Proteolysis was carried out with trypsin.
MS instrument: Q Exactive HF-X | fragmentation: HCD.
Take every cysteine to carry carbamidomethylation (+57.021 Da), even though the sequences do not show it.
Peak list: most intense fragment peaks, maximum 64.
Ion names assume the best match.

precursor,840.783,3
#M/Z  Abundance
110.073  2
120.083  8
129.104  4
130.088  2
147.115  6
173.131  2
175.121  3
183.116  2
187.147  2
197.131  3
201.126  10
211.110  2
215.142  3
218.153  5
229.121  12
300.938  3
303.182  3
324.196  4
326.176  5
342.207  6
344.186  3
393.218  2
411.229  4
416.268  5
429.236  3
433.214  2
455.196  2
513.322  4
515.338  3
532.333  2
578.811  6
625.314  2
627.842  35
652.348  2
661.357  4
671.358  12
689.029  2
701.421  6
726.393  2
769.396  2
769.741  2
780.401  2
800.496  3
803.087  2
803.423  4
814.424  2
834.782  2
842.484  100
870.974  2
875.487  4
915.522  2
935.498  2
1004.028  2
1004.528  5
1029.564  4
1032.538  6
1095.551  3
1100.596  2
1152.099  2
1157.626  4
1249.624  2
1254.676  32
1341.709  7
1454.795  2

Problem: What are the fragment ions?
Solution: 147.115 = y1 +K | 218.153 = y2 +A | 578.811 = y9++ | 814.424 = y14++ | 870.974 = y15++ +I | 935.498 = y16++ +E | 1004.028 = y17++ +H | 1032.538 = y18++ +G | 726.393 = y19+++ +I | 803.087 = y21+++ +TE | 215.142 = b2 +LT | 344.186 = b3 +E | 780.401 = b7 | 1095.551 = b19++ | 1152.099 = b20++ +L | 129.104 = y1-H2O | 130.088 = y1-NH3 | 201.126 = y2-NH3 | 197.131 = b2-H2O | 187.147 = a2 | 834.782 = precursor-H2O+++ | 110.073 = immonium H | 120.083 = immonium F | 803.423 = y21+++ isotope | 1004.528 = y17++ isotope

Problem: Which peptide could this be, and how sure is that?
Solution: LTEIGHEIGLVSDERYETFLAK
P(correct): 99%